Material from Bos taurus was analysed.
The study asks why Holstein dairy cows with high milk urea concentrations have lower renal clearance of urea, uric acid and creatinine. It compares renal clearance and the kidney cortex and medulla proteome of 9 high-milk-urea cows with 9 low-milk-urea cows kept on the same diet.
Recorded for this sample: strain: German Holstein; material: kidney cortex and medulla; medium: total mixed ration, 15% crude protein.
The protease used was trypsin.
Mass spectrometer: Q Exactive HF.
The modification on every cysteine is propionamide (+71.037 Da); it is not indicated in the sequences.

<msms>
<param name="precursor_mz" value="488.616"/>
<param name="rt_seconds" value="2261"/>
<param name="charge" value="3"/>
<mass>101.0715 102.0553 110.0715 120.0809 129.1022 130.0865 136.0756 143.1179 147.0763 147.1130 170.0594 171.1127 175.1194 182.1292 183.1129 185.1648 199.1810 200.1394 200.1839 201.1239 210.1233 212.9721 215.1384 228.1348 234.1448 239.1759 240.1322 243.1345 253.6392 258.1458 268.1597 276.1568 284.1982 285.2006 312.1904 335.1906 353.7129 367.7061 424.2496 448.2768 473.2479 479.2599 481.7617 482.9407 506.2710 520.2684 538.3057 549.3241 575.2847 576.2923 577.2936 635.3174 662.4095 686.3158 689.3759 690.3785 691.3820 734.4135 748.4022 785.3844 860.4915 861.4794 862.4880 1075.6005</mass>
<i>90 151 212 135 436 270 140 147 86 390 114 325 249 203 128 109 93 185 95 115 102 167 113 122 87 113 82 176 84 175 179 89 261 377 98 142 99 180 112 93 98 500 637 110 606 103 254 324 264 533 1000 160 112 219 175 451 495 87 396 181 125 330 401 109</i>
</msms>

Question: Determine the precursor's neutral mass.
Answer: Multiplying (m/z − 1.00728) by 3 gives a neutral mass of 1462.826 Da.

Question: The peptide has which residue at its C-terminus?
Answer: K = lysine.

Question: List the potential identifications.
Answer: HRLQAQLDLIEK
Conf.: 99%
Other candidates: none

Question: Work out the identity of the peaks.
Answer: 481.7617 -> b8^2 | 129.1022 -> y1-H2O | 147.1130 -> y1 | 130.0865 -> y1-NH3 | 538.3057 -> b9^2 | 110.0715 -> imm H | 367.7061 -> b6^2 | 268.1597 -> b4^2 | 258.1458 -> y2-H2O | 102.0553 -> imm E | 424.2496 -> b7^2 | 482.9407 -> precursor-NH3^3 | 1075.6005 -> b9 | 473.2479 -> b8-NH3^2 | 101.0715 -> imm Q | 276.1568 -> y2 | 734.4135 -> b6
Probably mixed in: EPYKGEVITLTSK (3+, m/z 488.94): 234.1448 -> y2 | 335.1906 -> y3 | 448.2768 -> y4 | 549.3241 -> y5 | 575.2847 -> b5 | 662.4095 -> y6